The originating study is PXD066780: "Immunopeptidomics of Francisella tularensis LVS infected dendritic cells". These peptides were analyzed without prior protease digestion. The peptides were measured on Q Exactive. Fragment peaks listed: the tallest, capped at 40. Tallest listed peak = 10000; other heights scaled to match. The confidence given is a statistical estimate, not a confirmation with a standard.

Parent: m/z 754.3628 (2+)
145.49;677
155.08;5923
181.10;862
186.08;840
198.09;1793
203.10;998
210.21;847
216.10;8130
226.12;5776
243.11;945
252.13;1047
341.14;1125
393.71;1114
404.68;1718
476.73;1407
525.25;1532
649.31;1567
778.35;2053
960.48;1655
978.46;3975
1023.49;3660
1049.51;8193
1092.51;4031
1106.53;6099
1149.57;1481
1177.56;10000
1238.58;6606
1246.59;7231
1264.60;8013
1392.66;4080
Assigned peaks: 155.08: b2, 252.13: b3, 649.31: b6, 778.35: b7, 978.46: b9, 1049.51: b10, 525.25: b10^2, 1106.53: b11, 1177.56: b12, 1264.60: b13, 1392.66: b14, 226.12: y2-H2O, 1238.58: y12-H2O, 1246.59: b13-H2O, 1149.57: a12, 198.09: SQ-H2O internal, 216.10: SQ internal
Top hit: GPPPYHESLAGASQP (prob. 0.99)
PTMs: none; Monoisotopic mass: 1506.7103 Da; Taxon: Mus musculus; Residues whose order the peaks leave open: G1-P2, P4-H6, S8-L9